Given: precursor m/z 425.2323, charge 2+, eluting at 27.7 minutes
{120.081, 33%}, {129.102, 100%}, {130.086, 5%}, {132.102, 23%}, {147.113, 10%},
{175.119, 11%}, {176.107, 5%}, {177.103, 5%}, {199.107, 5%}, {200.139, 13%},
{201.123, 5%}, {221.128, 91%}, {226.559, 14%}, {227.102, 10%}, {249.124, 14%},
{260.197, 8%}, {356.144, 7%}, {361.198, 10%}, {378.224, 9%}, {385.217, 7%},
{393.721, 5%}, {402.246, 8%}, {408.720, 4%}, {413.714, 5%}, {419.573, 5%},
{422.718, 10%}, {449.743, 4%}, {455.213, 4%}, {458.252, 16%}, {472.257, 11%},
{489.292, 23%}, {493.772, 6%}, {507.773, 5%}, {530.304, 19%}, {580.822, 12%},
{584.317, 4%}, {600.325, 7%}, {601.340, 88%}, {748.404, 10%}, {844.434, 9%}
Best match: TFAQNLR, probability 0.99
Mods: none
Theoretical neutral mass: 848.4505 Da
Mass error: -0.5 ppm
Intensity explained: 44%
Backbone bonds with an ion: 5 of 6
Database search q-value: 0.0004
From protein: 3-oxoacyl-[acyl-carrier-protein] synthase 2 (Ferpe_0891, H9UBW0)
Organism: Fervidobacterium pennivorans
Stretches of unproven order: N5-L6
Interpreted peaks: imm(F) = 120.081, y1 = 175.119, a2 = 221.128, b2 = 249.124, y3-NH3 = 385.217, y3 = 402.246, y4 = 530.304, y5-NH3 = 584.317, y5 = 601.340, y6 = 748.404

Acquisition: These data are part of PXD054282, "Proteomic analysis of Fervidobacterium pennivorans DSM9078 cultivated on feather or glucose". The sample was prepared from Fervidobacterium pennivorans DSM 9078. Sample conditions: strain: DSM 9078; genome: CP003260. Proteins were digested with trypsin. Spectra from Orbitrap Exploris 480.